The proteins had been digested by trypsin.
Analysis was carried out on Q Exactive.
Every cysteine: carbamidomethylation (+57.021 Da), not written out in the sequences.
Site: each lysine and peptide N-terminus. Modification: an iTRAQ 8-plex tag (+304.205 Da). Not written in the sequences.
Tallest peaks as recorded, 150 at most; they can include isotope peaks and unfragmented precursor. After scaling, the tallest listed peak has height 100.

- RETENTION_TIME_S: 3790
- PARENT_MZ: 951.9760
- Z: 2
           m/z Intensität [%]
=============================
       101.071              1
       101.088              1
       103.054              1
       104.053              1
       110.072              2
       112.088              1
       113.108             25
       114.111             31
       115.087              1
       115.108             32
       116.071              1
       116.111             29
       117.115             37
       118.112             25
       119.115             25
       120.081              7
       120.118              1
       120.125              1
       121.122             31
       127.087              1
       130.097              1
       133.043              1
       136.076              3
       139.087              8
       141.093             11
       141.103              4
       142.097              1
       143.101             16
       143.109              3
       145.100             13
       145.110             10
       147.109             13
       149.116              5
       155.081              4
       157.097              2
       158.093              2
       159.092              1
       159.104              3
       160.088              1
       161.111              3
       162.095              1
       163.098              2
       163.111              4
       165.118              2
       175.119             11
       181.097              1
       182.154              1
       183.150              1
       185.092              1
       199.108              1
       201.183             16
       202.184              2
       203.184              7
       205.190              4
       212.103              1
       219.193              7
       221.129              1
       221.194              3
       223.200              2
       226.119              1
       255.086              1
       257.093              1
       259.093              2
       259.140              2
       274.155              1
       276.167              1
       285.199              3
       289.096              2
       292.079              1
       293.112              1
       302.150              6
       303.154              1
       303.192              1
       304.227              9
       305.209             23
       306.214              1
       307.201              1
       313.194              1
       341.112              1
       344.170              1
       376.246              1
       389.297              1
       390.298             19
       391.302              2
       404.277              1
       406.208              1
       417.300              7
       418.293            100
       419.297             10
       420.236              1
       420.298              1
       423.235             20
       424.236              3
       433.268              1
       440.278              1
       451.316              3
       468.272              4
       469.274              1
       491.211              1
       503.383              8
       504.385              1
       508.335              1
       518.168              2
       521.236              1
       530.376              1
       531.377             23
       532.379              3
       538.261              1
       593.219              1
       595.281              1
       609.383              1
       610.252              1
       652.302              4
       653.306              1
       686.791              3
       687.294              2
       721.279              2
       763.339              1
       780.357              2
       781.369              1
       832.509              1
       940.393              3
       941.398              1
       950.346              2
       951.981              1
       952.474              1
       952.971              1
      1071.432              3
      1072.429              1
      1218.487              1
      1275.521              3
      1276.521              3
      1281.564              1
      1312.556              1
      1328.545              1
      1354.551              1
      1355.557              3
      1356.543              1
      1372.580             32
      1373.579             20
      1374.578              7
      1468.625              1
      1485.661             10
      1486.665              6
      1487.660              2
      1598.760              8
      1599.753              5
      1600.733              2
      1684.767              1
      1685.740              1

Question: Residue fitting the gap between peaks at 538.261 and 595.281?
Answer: The residue matching the gap of 57.020 is glycine (G), residue mass 57.021.

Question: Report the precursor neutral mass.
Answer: From (m/z − 1.00728) × 2 we get 1901.937 Da.

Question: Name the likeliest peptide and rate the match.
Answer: IIPGFMCQGGDFTR
Estimated probability: 0.99

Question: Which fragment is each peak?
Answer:
| m/z | ion |
|---|---|
| 101.07 | Imm-Q |
| 104.05 | Imm-M |
| 112.09 | Imm-R-17 |
| 113.11 | reporter |
| 114.11 | reporter |
| 115.11 | reporter |
| 116.11 | reporter |
| 117.12 | reporter |
| 118.11 | reporter |
| 119.12 | reporter |
| 120.12 | reporter |
| 121.12 | reporter |
| 127.09 | internal-PG-28 |
| 133.04 | Imm-C(cam) |
| 155.08 | internal-PG |
| 158.09 | y1-17 |
| 175.12 | y1 |
| 259.14 | y2-17 |
| 276.17 | y2 |
| 289.10 | internal-CQ |
| 292.08 | internal-MC |
| 302.15 | internal-PGF |
| 303.15 | internal-PGF isotope |
| 390.30 | a1 |
| 391.30 | a1 isotope |
| 406.21 | y3-17 |
| 418.29 | b1 |
| 419.30 | b1 isotope |
| 420.30 | b1 2nd isotope |
| 423.24 | y3 |
| 424.24 | y3 isotope |
| 503.38 | a2 |
| 504.39 | a2 isotope |
| 521.24 | y4-17 |
| 531.38 | b2 |
| 532.38 | b2 isotope |
| 538.26 | y4 |
| 593.22 | internal-PGFMC |
| 595.28 | y5 |
| 652.30 | y6 |
| 653.31 | y6 isotope |
| 686.79 | y12^2+ |
| 687.29 | y12^2+ isotope |
| 721.28 | internal-PGFMCQ |
| 763.34 | y7-17 |
| 780.36 | y7 |
| 832.51 | b5 |
| 940.39 | y8 |
| 941.40 | y8 isotope |
| 951.98 | p^2+ |
| 1071.43 | y9 |
| 1072.43 | y9 isotope |
| 1218.49 | y10 |
| 1275.52 | y11 |
| 1276.52 | y11 isotope |
| 1354.55 | y12-18 |
| 1355.56 | y12-17 |
| 1372.58 | y12 |
| 1373.58 | y12 isotope |
| 1374.58 | y12 2nd isotope |
| 1468.63 | y13-17 |
| 1485.66 | y13 |
| 1486.67 | y13 isotope |
| 1487.66 | y13 2nd isotope |

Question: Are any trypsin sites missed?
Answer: The peptide contains none.

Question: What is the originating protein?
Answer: Peptidyl-prolyl cis-trans isomerase A-like 4F (PPIAL4F, P0DN26), residues 56 to 69 (not unique: other genes encoding it, 5).